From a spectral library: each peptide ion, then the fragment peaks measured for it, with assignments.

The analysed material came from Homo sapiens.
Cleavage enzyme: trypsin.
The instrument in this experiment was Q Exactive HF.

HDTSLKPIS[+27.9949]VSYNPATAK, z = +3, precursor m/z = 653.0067
```text
136.08/92 "imm(Y)"
143.12/28
147.11/100 "y1"
166.06/41
169.10/17 "internal PA"
173.09/24 "internal AT"
175.12/25
183.15/82 "internal PI-CO"
201.12/15 "y2-NH3"
205.15/21
209.14/19
211.14/35 "internal PI"
212.10/18 "internal NP"
218.15/48 "y2"
220.11/24
226.12/17
233.14/20
235.14/28 "y5-H2O 2+"
237.14/52
252.13/16
253.09/85 "b2"
263.14/13
272.17/20
298.10/32
319.20/25 "y3"
331.24/29
354.14/17 "b3"
394.72/21
423.16/16 "b4-H2O"
446.75/13 "b8 2+"
487.29/50 "y5"
536.24/34 "b5-H2O"
554.25/43 "b5"
562.83/17
571.28/15
582.25/13
596.35/18
599.28/15
601.33/21 "y6"
642.32/14
682.35/22 "b6"
710.35/20
732.32/24
760.34/17
764.39/25 "y7"
788.44/13
804.29/13
831.39/33
851.42/65 "y8"
859.40/14
870.24/13
903.44/17
914.55/25
950.48/20 "y9"
956.57/14
1037.53/44
1038.51/20
1046.42/17
1065.51/36 "y10"
1134.52/19
1178.60/15 "y11"
1247.66/18
1275.65/29 "y12"
1331.56/16
```
Posterior probability: 0.90

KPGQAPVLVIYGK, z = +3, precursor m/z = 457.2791
```text
102.06/16
110.07/19
115.09/9
120.08/72
129.10/57 "y1-H2O"
130.07/7
130.09/17 "y1-NH3"
132.08/10
136.08/85 "imm(Y)"
147.11/31 "y1"
157.13/15
159.09/50
169.13/14
175.12/45
185.17/100
186.12/7 "y2-H2O"
197.13/7
199.18/54
204.13/38 "y2"
213.16/85
227.18/32
244.17/9
249.16/6
255.15/9
255.21/10
260.20/6
272.17/42
283.14/9 "internal PGQ"
298.10/7
303.18/6
322.19/9
326.24/21 "internal LVI"
354.18/10 "internal PGQA"
367.20/49 "y3"
374.21/14
401.21/8
408.71/15
411.24/11 "b4"
472.21/39
475.26/66
480.28/39 "y4"
482.27/54 "b5"
513.30/7
550.32/7
573.32/8
577.30/21
579.35/31 "y5"
585.30/21
588.35/54
621.31/10
626.39/8
637.33/10
650.40/8 "a7"
654.27/7
678.39/45 "b7"
690.38/23
692.43/26 "y6"
701.43/100
719.35/14
720.37/9
767.36/7
791.48/21 "b8"
800.50/6
816.41/37
```
Posterior probability: 0.99